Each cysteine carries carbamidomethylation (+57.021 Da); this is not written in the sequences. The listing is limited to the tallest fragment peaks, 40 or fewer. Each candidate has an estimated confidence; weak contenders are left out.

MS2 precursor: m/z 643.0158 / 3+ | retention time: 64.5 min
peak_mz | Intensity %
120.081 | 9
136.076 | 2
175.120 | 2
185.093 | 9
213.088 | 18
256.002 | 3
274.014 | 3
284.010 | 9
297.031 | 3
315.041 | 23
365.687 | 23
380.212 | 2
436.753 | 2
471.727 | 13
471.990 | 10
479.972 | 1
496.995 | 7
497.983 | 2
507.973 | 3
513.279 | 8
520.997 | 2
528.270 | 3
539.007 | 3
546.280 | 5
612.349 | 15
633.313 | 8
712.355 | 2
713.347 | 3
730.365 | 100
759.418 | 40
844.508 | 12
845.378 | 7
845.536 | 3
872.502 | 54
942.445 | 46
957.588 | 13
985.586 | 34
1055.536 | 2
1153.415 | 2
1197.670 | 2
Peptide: RLQDVFLLPDPSGQWR
Confidence in the match: 0.99
Other possibilities: none
Monoisotopic mass: 1926.0112 Da
Matched intensity: 83%
Precursor neutral mass: 1926.026 Da
Annotated peaks:
immonium F 120.081
y1 175.120
PS internal 185.093
PD internal 213.088
y6++ 365.687
b6++ 380.212
b7++ 436.753
y8++ 471.727
b4 513.279
y9++ 528.270
y4 546.280
b5 612.349
y5 633.313
y6-H2O 712.355
y6 730.365
b6 759.418
a7 844.508
b7 872.502
y8 942.445
a8 957.588
b8 985.586
y9 1055.536
b10 1197.670

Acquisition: The sample originates from Homo sapiens. Dissociation method: HCD.